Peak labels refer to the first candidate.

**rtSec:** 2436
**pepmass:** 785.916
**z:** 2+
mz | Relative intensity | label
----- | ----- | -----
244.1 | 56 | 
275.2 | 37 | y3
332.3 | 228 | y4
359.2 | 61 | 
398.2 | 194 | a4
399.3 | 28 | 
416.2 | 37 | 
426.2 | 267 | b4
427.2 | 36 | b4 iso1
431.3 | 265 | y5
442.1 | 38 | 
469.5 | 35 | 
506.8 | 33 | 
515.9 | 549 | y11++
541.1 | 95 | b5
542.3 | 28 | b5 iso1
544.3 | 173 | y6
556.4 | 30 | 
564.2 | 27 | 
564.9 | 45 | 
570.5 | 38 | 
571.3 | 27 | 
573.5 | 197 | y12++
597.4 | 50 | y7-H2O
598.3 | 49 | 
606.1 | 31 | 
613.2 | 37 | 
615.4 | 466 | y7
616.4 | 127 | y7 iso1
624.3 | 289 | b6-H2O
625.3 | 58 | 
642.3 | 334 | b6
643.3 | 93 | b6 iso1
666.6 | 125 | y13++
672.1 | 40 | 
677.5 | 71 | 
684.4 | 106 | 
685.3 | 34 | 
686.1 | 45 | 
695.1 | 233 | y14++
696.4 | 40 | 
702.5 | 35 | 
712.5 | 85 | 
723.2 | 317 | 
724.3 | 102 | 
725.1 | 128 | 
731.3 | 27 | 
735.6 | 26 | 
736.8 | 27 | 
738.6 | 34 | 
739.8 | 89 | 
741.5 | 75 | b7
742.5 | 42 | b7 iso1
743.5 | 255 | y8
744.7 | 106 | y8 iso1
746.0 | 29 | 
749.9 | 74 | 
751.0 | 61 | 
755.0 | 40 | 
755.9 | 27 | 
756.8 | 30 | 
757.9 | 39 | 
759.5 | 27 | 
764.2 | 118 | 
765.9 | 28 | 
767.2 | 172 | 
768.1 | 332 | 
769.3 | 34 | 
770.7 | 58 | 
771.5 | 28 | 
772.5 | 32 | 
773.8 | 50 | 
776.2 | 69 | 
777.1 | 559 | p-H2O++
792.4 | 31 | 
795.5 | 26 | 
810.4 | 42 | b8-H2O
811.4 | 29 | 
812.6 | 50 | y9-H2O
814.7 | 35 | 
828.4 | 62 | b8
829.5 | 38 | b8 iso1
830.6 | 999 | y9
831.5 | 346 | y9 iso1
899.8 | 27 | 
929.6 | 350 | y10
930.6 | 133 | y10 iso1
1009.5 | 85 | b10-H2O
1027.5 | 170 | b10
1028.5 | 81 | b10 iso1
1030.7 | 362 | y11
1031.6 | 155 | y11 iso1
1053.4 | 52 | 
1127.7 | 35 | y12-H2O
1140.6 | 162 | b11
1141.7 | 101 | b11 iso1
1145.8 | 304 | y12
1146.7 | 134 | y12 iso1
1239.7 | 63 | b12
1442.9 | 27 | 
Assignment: [Gln->pyro-Glu]-QAGWDTVSKAIVGGAK, 0.99
Modifications: cyclisation to pyroglutamate on the N-terminus | Monoisotopic mass: 1569.8151 Da | Bond coverage: 12 of 15 | Residues the ladder does not order: Q1-A2, G14-K16

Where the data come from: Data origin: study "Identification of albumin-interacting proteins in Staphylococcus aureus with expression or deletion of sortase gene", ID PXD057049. Biological source: Staphylococcus aureus. The sample: genotype: wild type; treatment: albumin bait; extract: albumin pull-down. Enzyme used for proteolysis: trypsin. MS2 spectra: CID, acquired on LTQ Orbitrap Elite. The fragment scans are low resolution (about ±0.5 m/z).